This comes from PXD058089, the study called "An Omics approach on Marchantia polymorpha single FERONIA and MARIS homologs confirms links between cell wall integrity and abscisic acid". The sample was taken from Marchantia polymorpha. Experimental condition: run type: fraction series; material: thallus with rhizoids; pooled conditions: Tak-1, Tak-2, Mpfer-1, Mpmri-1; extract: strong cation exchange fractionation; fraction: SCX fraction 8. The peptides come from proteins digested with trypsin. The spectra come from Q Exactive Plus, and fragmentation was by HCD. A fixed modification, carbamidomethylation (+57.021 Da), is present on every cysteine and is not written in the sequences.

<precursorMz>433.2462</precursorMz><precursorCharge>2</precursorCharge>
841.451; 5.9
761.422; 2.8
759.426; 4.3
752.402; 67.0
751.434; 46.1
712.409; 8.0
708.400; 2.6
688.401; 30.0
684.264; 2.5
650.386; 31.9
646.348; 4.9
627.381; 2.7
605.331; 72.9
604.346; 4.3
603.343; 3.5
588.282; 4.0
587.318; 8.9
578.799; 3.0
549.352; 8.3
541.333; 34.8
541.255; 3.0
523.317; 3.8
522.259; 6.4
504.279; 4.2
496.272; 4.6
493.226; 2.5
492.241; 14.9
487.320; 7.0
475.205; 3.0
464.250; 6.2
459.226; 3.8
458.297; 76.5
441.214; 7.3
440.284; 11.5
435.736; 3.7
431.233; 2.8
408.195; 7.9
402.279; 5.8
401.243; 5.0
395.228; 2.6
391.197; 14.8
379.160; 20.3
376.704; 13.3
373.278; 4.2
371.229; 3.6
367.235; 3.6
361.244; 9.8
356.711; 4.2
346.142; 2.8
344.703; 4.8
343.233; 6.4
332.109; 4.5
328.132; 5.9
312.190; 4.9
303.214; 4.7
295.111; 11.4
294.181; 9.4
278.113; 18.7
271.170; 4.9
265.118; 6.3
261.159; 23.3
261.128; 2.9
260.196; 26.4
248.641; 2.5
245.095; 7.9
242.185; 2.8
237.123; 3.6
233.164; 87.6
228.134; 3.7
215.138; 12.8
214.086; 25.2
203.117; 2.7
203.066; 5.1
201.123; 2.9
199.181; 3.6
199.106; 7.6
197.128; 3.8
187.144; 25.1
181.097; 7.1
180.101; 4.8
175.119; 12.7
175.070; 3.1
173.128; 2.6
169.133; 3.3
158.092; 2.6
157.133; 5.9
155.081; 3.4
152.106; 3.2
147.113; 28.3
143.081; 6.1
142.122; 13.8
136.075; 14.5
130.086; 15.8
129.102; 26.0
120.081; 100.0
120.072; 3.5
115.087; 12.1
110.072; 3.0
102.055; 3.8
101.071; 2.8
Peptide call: LFM[+15.9949]PTIK - very high
Mods: oxidation on M3; Error: -0.1 ppm; Bond coverage: 6 of 6; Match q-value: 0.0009; Neutral mass: 864.478 Da; Order not fixed by the main ion series: none
Identified fragments: 120.081 is F immonium; 233.164 is a2; 458.297 is y4; 605.331 is y5; 752.402 is y6; 541.333 is y5-CH4SO; 688.401 is y6-CH4SO; 147.113 is y1; 260.196 is y2; 129.102 is y1-H2O; 261.159 is b2; 130.086 is y1-NH3; 376.704 is y6 2+; 440.284 is y4-H2O; 295.111 is int FM[+15.9949]; 361.244 is y3; 294.181 is int PTI-H2O; 587.318 is y5-H2O; 245.095 is int M[+15.9949]P; 408.195 is b3; 199.106 is int PT; 181.097 is int PT-H2O; 343.233 is y3-H2O; 328.132 is int M[+15.9949]PT-H2O; 401.243 is prec-CH4SO 2+; 312.190 is int PTI; 344.703 is y6-CH4SO 2+; 588.282 is b5-H2O; 459.226 is int M[+15.9949]PTI; 346.142 is int M[+15.9949]PT; 242.185 is y2-H2O
Probable second peptide in the scan: ITYNIIK/2 at m/z 432.76, with 215.138 is b2; 373.278 is y3; 487.320 is y4; 492.241 is b4; 650.386 is y5; 751.434 is y6